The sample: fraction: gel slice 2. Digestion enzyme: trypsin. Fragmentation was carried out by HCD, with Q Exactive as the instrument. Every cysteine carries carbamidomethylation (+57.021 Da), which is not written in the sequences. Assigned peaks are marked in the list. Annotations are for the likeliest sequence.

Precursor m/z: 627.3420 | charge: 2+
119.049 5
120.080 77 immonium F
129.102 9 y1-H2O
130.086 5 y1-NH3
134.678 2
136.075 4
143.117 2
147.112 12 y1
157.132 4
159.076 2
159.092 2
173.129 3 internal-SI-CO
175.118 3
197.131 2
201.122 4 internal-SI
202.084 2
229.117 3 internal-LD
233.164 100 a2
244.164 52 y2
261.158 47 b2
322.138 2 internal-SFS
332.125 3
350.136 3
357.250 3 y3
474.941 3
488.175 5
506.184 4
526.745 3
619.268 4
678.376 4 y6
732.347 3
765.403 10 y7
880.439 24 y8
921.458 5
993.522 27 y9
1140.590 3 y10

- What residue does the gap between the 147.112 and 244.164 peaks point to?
  A residue mass of 97.053, that of proline (P), matches the observed gap of 97.052.

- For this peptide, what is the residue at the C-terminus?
  Residue: lysine (K).

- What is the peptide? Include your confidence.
  LFLDSFSSIPK
How sure: firm
Other possibilities: none

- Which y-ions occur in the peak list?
  y1, y2, y3, y6, y7, y8, y9 and y10.

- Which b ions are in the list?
  b2.